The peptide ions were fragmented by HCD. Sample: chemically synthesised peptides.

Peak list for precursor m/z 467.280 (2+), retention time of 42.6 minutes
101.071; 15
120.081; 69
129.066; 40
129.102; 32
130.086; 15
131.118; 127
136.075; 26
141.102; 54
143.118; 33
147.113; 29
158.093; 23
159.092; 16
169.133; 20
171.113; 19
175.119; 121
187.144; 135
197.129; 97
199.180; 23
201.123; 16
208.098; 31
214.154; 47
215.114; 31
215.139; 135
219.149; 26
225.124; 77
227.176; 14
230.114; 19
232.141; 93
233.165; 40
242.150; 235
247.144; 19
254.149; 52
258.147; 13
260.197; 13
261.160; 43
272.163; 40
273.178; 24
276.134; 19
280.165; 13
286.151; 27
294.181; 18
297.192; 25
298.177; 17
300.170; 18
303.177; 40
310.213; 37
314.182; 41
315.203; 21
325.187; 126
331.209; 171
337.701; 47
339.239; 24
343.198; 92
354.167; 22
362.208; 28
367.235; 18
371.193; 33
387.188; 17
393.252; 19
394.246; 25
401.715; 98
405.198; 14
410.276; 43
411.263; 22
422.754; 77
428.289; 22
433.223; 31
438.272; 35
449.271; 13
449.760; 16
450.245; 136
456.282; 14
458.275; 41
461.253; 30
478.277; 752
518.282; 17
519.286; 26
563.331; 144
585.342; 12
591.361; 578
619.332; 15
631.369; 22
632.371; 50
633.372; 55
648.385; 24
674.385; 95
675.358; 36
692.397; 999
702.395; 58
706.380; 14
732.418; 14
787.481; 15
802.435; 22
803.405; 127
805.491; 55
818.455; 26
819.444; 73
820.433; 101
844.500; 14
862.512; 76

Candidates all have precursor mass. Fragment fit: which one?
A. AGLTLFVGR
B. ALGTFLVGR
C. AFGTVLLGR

A

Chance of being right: 99%
Assignments:
- 478.277: y4
- 591.361: y5
- 242.150: b3
- 331.209: y3
- 187.144: int LT-CO
- 215.139: int LT
- 325.187: b4-H2O
- 175.119: y1
- 197.129: int LT-H2O
- 232.141: y2
- 343.198: b4
- 422.754: y8-H2O(2+)
- 862.512: y8
- 120.081: imm. F
- 805.491: y7
- 214.154: a3
- 337.701: y6-H2O(2+)
- 261.160: int LF
- 314.182: y3-NH3
- 458.275: parent-H2O(2+)
- 233.165: int LF-CO
- 129.066: b2
- 438.272: b5-H2O
- 143.118: int GL-CO
- 215.114: y2-NH3
- 461.253: y4-NH3
- 362.208: int TLF
- 219.149: int FV-CO
- 394.246: y7-H2O(2+)
- 158.093: y1-NH3
- 428.289: a5
- 315.203: a4
- 171.113: int GL
- 247.144: int FV
- 101.071: a2
- 787.481: y7-H2O
- 844.500: y8-H2O
- 456.282: b5
- 585.342: b6-H2O